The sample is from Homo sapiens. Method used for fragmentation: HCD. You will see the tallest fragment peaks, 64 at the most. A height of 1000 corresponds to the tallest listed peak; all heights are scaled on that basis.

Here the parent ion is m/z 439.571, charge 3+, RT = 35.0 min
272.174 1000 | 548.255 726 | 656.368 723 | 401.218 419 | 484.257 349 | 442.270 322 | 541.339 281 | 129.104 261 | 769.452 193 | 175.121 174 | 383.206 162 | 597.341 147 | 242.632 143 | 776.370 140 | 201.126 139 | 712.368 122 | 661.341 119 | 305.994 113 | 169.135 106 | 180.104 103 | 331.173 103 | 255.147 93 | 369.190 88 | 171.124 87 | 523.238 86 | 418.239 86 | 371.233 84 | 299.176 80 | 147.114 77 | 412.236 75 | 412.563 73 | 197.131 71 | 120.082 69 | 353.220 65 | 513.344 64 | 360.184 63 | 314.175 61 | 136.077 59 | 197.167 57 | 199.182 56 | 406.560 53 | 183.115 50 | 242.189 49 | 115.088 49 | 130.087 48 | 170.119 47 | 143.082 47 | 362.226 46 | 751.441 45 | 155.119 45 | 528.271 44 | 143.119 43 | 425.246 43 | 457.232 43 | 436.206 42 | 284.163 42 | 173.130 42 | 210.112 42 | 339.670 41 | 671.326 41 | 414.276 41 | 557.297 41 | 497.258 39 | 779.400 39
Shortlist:
1. KLEAVDLM[Oxidation]EPR (prob. 0.99)
PTMs: oxidation on M8 | Elemental formula: C56H97N15O19S | Calculated mass: 1315.6806 Da | Observed mass: 1315.691 Da | Order not fixed by the main ion series: K1-L2
Assignments:
175.121: y1
242.189: b2
255.147: y2-NH3
272.174: y2
299.176: y5-CH4SO++
314.175: int LEA
331.173: y5++
353.220: b3-H2O
371.233: b3
383.206: y3-H2O
401.218: y3
414.276: a4
418.239: precursor-CH4SO+++
425.246: b4-NH3
442.270: b4
484.257: y4-CH4SO
513.344: a5
541.339: b5
548.255: y4
597.341: y5-CH4SO
656.368: b6
661.341: y5
712.368: y6-CH4SO
751.441: b7-H2O
769.452: b7
776.370: y6